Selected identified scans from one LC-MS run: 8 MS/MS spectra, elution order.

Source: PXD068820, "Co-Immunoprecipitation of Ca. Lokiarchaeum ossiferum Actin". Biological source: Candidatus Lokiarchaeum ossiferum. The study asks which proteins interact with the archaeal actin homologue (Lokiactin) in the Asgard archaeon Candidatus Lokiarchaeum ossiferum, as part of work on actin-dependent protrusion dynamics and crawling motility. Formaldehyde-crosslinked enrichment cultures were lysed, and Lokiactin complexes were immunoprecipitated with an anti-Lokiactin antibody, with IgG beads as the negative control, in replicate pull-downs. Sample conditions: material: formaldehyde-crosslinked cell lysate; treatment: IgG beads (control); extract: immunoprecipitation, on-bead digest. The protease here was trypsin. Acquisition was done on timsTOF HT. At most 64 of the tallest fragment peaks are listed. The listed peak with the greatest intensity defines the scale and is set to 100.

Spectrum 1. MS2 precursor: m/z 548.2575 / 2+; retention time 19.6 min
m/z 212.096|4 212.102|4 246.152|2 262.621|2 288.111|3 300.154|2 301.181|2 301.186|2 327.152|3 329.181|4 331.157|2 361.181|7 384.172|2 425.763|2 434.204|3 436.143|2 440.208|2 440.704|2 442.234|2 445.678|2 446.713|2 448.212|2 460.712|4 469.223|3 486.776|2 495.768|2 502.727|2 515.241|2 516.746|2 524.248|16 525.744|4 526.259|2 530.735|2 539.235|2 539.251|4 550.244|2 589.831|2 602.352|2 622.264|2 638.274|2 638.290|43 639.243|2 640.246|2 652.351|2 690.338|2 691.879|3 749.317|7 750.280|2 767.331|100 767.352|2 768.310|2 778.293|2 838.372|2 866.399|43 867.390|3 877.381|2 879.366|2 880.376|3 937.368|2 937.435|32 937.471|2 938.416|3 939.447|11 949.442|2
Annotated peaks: y6 at 767.331; y5 at 638.290; y7 at 866.399; y8 at 937.435; y4 at 524.248; y3 at 361.181; y6-18 at 749.317; prec-18^2 at 539.251; b3-18 at 212.102; y8-17^2 at 460.712; b4 at 329.181; y8^2 at 469.223; internal AVE at 300.154; a4 at 301.186; b5-18 at 440.208; y2 at 246.152; y6^2 at 384.172
Putative IDs:
1. GTAVENYDAR (0.99)

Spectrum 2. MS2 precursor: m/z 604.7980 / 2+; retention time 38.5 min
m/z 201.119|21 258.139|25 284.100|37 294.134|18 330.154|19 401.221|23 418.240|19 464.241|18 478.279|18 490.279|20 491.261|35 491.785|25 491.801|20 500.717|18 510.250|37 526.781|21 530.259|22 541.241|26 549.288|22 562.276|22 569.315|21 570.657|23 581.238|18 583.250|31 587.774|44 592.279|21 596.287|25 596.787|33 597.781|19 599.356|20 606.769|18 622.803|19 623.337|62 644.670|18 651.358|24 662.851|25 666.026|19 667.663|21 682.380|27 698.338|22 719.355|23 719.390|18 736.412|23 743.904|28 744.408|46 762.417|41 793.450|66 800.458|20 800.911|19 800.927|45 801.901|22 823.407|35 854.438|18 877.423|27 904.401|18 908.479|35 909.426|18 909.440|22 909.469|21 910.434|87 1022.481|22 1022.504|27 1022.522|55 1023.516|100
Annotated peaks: y7 at 793.450; y5 at 623.337; y9 at 1022.522; b2-17 at 284.100; y4 at 510.250; y8 at 908.479; prec-17^2 isotope at 596.787; prec-17^2 at 596.287; y6 at 736.412; y6-17 at 719.390
Putative IDs:
1. WNDGIIYAEK (0.99)

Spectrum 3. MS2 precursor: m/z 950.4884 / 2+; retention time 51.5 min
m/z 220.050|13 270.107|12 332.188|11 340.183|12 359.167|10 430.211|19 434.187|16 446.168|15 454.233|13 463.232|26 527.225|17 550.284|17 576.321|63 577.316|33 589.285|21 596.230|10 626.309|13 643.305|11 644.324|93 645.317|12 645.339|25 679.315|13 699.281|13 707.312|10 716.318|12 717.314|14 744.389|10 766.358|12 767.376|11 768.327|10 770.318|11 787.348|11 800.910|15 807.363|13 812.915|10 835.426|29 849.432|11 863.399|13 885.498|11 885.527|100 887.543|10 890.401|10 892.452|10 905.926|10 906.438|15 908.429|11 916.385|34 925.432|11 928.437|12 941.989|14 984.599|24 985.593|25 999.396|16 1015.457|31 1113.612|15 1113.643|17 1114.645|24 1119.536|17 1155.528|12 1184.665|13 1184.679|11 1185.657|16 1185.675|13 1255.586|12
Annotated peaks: y8 at 885.527; y5 at 576.321; b10 at 916.385; b11 at 1015.457; y17^2 at 835.426; y4 at 463.232; y9 at 984.599; b5 at 430.211; y10 at 1113.643; b6-18 at 527.225; prec-17^2 at 941.989; y11 isotope at 1185.675; b8-17 at 699.281; y11 at 1184.665; b9-17 at 770.318; b9 at 787.348; y3 at 332.188; y18-17^2 at 892.452
Putative IDs:
1. VMAGADGNAEVPLVLMANK (0.99)

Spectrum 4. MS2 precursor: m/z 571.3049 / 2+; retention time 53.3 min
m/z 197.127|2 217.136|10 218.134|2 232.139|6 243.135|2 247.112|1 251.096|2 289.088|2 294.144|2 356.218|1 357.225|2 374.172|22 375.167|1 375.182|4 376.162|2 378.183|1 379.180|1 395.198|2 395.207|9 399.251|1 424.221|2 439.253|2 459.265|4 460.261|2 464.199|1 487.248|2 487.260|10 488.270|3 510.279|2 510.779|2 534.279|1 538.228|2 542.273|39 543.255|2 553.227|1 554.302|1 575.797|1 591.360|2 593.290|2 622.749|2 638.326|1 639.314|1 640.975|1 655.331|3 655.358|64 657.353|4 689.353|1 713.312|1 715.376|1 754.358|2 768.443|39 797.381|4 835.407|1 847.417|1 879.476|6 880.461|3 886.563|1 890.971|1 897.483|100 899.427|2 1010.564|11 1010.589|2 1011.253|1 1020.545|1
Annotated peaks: y7 at 897.483; y5 at 655.358; y6 at 768.443; y4 at 542.273; b3 at 374.172; y8 at 1010.564; a2 at 217.136; b4 at 487.260; y3 at 395.207; y2 at 232.139; y7-18 at 879.476; a4 at 459.265; y7-17 at 880.461; internal IFY at 424.221; internal IE at 243.135; internal IEI at 356.218; y5-17 at 638.326; y3-17 at 378.183
Putative IDs:
1. MIEIIFYGR (0.99)

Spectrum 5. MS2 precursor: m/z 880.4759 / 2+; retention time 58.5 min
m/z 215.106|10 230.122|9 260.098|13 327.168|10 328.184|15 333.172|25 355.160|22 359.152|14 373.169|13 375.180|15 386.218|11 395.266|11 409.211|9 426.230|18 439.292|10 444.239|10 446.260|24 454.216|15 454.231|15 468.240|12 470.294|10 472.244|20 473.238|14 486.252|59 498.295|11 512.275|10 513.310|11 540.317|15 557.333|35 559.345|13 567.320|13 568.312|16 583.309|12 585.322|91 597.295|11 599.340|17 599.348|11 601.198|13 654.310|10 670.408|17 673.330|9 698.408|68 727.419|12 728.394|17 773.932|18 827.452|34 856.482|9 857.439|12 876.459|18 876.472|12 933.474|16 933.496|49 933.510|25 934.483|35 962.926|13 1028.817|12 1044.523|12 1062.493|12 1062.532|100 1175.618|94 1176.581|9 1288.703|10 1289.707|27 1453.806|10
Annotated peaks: y10 at 1062.532; y11 at 1175.618; b6 at 585.322; b7 at 698.408; y9 at 933.496; a6 at 557.333; b8 at 827.452; y3 at 333.172; y4 at 446.260; b5 at 472.244; b5-18 at 454.231; b4 at 359.152; b6-18 at 567.320; y5 at 559.345; y8 at 876.472; y10-18 at 1044.523; y12 at 1288.703; b2 at 215.106
Putative IDs:
1. VDGSLILEGSETLLGEK (0.99)

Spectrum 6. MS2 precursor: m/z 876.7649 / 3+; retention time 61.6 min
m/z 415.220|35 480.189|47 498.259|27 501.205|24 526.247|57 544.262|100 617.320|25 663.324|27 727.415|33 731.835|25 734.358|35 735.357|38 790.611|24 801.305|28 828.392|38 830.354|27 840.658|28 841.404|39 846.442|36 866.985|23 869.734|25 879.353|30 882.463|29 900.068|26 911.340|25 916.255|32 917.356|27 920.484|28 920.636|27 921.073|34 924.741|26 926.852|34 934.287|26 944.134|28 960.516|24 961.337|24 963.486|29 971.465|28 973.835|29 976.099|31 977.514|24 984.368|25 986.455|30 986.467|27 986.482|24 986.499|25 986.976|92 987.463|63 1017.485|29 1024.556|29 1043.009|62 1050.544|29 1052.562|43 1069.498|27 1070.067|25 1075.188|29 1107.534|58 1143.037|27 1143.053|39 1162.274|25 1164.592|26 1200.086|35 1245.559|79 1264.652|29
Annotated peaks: b5 at 544.262; y11 at 1245.559; y19^2 at 1043.009; y20^2 at 1107.534; b5-18 at 526.247; y21^2 at 1143.053; b4 at 415.220; b10 at 971.465; y18^2 at 986.467
Putative IDs:
1. ETLAEIGADAWLISC(cam)VEGNDIHSK (0.90)

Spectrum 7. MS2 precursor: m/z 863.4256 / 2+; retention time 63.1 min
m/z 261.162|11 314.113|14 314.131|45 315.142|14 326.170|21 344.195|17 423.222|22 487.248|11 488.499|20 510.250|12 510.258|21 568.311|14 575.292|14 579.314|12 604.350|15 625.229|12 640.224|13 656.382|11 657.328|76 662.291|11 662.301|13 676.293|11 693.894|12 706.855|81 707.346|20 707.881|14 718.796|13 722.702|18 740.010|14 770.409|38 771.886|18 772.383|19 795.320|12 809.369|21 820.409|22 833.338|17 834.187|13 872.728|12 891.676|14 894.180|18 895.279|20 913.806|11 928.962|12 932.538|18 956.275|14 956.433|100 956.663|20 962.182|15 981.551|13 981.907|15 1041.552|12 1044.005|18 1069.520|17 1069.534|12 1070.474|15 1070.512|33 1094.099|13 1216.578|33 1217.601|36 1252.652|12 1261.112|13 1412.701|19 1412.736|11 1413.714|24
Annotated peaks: y8 at 956.433; y12^2 at 706.855; b6 at 657.328; b3 at 314.131; b7 at 770.409; y10 at 1216.578; y12 isotope at 1413.714; internal PEPV at 423.222; b5 at 510.258; y7 at 809.369; internal EPV at 326.170; y12 at 1412.701; internal PVF at 344.195; y9 at 1069.520; internal PVFIF at 604.350; y6 at 662.301
Putative IDs:
1. SPEPVFIFFDDDAVK (0.90)

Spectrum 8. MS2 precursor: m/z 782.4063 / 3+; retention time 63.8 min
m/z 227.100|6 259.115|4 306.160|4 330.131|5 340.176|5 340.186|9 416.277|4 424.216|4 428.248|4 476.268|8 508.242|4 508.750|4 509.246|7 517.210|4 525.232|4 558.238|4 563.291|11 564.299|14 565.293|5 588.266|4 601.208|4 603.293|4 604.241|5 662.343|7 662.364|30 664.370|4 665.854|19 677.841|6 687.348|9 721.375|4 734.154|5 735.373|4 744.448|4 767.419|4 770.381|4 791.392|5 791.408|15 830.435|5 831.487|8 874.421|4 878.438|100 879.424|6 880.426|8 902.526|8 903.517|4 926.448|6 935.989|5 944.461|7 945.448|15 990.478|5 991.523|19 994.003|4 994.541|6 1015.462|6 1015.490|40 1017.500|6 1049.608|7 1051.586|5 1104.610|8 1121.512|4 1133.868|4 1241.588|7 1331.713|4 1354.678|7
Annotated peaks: y8 at 878.438; b11 at 1015.490; y6 at 662.364; y12^2 at 665.854; y9 at 991.523; y7 at 791.408; y5 at 563.291; b7 at 687.348; internal PEL at 340.186; y10 at 1104.610; y4 at 476.268; b13 at 1241.588; b10 at 944.461; b14 at 1354.678; b10-18 at 926.448; y2 at 306.160; b5 at 428.248
Putative IDs:
1. IVGASC(cam)VGEAAPELISEVSVAMR (0.99)